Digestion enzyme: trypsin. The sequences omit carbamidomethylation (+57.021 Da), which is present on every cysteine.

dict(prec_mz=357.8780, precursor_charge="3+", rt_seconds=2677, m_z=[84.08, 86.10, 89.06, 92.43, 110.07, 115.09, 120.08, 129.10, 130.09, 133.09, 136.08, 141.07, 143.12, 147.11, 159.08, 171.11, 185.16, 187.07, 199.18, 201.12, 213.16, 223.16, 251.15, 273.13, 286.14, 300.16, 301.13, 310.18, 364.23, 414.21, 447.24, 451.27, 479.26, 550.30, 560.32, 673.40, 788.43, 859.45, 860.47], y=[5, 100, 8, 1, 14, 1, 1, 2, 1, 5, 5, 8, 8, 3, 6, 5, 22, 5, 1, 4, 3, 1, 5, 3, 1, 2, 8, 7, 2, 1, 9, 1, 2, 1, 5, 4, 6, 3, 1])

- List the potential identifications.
  LVADLLHYK
How sure: almost certain, 99%
Alternatives: nothing close

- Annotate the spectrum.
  {"86.10": "L/I immonium", "185.16": "a2+", "110.07": "H immonium", "447.24": "y3+", "143.12": "internal VA-CO", "301.13": "internal HY", "310.18": "y2+", "788.43": "y6+", "159.08": "internal AD-CO", "136.08": "Y immonium", "187.07": "internal AD", "84.08": "K-NH3 immonium", "560.32": "y4+", "251.15": "internal LH", "171.11": "internal VA", "673.40": "y5+", "213.16": "b2+", "147.11": "y1+", "273.13": "internal HY-CO", "479.26": "internal DLLH", "364.23": "internal LLH", "129.10": "y1-H2O+", "300.16": "internal ADL", "414.21": "internal LHY", "286.14": "internal VAD", "130.09": "y1-NH3+", "223.16": "internal LH-CO"}

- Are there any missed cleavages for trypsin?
  Missed sites: 0.

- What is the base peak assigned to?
  The ion L/I immonium gives the peak at m/z 86.10; it corresponds to the immonium ion of leucine or isoleucine.